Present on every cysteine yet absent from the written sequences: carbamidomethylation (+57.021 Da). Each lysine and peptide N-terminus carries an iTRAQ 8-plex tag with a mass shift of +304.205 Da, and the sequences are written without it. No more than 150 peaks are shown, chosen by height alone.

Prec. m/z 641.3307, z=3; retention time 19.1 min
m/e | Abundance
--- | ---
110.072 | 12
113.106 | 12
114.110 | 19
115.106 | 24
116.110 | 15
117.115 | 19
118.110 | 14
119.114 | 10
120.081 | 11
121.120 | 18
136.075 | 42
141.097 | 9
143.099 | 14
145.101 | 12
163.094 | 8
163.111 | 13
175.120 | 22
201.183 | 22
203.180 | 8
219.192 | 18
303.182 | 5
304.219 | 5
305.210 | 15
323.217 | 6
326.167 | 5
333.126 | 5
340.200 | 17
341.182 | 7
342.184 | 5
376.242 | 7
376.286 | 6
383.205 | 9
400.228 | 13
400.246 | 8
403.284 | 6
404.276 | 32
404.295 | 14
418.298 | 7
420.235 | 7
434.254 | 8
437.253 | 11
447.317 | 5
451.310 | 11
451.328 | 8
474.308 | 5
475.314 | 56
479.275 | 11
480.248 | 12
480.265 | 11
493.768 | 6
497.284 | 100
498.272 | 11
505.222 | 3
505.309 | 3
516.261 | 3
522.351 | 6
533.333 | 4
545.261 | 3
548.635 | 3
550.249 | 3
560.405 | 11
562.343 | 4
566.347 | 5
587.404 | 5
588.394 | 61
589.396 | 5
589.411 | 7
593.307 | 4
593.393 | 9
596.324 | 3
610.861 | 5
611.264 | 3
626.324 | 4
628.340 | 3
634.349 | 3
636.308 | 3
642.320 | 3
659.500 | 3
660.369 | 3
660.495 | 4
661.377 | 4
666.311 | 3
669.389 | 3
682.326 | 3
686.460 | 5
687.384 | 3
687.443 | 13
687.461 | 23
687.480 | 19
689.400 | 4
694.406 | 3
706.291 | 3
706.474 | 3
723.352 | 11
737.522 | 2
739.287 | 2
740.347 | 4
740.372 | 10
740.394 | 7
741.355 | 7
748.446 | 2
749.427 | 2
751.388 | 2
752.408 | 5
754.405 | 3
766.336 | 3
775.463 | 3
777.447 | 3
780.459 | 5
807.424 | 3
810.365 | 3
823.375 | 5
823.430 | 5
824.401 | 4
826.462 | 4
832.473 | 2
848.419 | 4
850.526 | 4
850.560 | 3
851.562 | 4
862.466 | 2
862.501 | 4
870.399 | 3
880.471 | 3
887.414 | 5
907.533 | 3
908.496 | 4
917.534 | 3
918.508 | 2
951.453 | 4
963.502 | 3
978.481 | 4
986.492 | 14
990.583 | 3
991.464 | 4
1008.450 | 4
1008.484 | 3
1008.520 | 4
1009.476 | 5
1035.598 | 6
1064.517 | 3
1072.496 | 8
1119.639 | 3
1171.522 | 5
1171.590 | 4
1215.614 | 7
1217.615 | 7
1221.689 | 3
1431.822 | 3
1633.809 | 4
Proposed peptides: {"VALVYGQM(ox)NEPPGAR": "near certain"}
Modified residues: oxidation on M8
Molecular formula: C77[13C]7H136N23[15N]O25S
Mass error: -17.2 ppm
Explained intensity: 48%
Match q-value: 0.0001
Neutral mass: 1920.970 Da
Residues the ladder does not order: G6-Q7, G13-A14
Explained peaks:
113.11: reporter ion
114.11: reporter ion
115.11: reporter ion
116.11: reporter ion
117.12: reporter ion
118.11: reporter ion
119.11: reporter ion
121.12: reporter ion
136.08: imm. Y
175.12: y1
303.18: y3
305.21: intact tag
376.29: a1
383.21: y4-17
400.23: y4
404.28: b1
447.32: a2
475.31: b2
480.25: y5-17
497.28: y5
560.41: a3
588.39: b3
589.40: b3+i
626.32: y6
687.46: b4
723.35: y7-17
740.37: y7
850.53: b5
887.41: y8
951.45: y9-64
1008.48: y10-64
1035.60: b7
1072.50: y10

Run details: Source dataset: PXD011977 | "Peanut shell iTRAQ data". Organism of origin: Arachis hypogaea. Sample conditions: run type: fraction series; material: shell; extract: high-pH reversed-phase peptide fraction; itraq channels: mixed treatment conditions. Digested with trypsin. Acquired on TripleTOF 5600.